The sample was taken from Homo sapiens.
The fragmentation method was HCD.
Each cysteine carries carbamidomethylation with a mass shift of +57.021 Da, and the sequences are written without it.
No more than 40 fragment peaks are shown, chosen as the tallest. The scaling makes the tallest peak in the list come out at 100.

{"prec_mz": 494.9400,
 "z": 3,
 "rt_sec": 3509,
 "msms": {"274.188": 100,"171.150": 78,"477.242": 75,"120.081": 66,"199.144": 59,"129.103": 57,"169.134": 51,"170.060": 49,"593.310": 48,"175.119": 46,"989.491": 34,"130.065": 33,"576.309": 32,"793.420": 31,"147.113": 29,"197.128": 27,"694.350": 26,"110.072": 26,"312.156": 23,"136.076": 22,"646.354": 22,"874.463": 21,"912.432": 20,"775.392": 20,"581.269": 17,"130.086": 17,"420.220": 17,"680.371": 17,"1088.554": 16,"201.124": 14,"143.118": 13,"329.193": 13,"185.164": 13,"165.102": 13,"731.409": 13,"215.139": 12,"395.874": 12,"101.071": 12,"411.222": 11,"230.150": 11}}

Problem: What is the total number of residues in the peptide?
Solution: The peptide is 13 residues long.

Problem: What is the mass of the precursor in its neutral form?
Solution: 1481.798 Da. Working: subtract the proton mass 1.00728 from the m/z, then multiply by 3.

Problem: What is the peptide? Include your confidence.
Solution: VVVPVDVEKEDVR (prob. 90%)

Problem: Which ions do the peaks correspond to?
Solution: y2 274.188, a2 171.150, b2 199.144, y10(2+) 593.310, y1 175.119, y8 989.491, internal-PVD 312.156, y5 646.354, y7 874.463, y6 775.392, y9 1088.554, y10(3+) 395.874, internal-VPVD 411.222